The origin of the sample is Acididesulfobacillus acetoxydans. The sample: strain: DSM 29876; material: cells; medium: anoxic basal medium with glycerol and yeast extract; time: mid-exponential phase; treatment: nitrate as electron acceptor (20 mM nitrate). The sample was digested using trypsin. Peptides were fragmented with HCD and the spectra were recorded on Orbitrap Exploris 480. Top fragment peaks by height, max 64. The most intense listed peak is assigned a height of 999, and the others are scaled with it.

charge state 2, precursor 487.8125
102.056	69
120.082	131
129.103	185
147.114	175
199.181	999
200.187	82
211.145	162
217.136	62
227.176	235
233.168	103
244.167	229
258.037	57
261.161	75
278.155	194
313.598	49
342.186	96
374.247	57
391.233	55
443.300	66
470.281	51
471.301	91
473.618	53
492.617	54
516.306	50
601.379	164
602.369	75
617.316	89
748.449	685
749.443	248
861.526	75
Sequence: LIFLPLMK
Est. probability: 0.99
Other candidates: none close
Modified residues: none; Explained intensity: 75%; Backbone bonds with an ion: 6 of 7; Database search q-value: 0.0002
Annotated peaks: {"y1 +K": 147.114, "y2 +M": 278.155, "y3 +L": 391.233, "y5 +LP": 601.379, "y6 +F": 748.449, "y7 +I": 861.526, "b2 +LI": 227.176, "b3 +F": 374.247, "y1-H2O": 129.103, "y4-H2O": 470.281, "a2": 199.181, "internal LP": 211.145, "internal IF-CO": 233.168, "internal IF": 261.161, "internal PLM": 342.186, "internal IFLP": 471.301, "immonium F": 120.082}